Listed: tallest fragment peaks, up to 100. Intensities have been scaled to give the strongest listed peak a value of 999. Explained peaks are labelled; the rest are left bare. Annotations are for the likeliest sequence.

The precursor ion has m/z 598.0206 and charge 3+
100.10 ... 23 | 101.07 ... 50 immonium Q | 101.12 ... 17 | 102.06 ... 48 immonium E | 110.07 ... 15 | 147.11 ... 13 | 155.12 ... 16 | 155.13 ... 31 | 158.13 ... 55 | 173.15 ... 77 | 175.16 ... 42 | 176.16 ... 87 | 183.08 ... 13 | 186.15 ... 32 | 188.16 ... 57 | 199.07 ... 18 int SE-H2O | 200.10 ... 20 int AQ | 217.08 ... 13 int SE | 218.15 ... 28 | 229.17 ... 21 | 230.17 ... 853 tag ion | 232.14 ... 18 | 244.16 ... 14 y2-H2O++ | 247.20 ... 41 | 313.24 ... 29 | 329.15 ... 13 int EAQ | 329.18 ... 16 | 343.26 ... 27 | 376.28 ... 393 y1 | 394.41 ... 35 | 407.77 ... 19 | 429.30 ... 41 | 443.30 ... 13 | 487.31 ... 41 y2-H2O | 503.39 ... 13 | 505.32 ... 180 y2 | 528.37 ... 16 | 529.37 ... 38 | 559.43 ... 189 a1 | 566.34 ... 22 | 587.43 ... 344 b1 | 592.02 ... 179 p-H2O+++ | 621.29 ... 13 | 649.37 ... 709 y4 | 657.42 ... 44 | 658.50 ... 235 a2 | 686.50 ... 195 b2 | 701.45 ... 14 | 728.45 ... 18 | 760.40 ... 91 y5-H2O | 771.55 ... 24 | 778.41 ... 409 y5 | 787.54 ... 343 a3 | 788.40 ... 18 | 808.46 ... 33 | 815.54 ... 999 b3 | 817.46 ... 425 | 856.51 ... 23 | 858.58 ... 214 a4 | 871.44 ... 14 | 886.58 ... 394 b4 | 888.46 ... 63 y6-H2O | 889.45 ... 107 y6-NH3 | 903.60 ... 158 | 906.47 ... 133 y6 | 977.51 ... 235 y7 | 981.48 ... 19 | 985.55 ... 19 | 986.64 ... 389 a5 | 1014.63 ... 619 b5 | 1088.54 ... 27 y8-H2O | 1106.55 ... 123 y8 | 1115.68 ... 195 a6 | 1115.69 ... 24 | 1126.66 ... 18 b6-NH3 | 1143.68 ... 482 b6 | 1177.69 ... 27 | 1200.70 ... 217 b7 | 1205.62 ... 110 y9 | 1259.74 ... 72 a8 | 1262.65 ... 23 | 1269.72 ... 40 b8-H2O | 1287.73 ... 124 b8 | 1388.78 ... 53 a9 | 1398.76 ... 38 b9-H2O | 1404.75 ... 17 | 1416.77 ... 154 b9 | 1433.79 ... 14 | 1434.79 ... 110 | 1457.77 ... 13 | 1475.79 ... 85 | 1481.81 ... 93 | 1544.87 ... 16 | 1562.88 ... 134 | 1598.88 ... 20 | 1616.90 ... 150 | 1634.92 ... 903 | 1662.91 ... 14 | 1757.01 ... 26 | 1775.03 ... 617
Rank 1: (+229.16)-K(+229.16)VEAQEGSEK(+229.16)
Chance of being right: 99%
Modified residues: a TMT 6/10/11-plex tag on the N-terminus, a TMT 6/10/11-plex tag on K1 and a TMT 6/10/11-plex tag on K10 | Formula: C69[13C]12H137N16[15N]3O25 | Intensity explained: 70% | Bonds covered: 9 of 9 | Taxon: Staphylococcus aureus | Neutral mass: 1791.040 Da | Stretches of unproven order: none

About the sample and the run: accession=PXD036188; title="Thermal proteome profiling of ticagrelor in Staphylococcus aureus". The biological material was derived from Staphylococcus aureus. Sample details: tmt mix: ticagrelor doses and temperatures (2D thermal proteome profiling). Enzymatic digestion was performed using trypsin. MS/MS acquired on Q Exactive.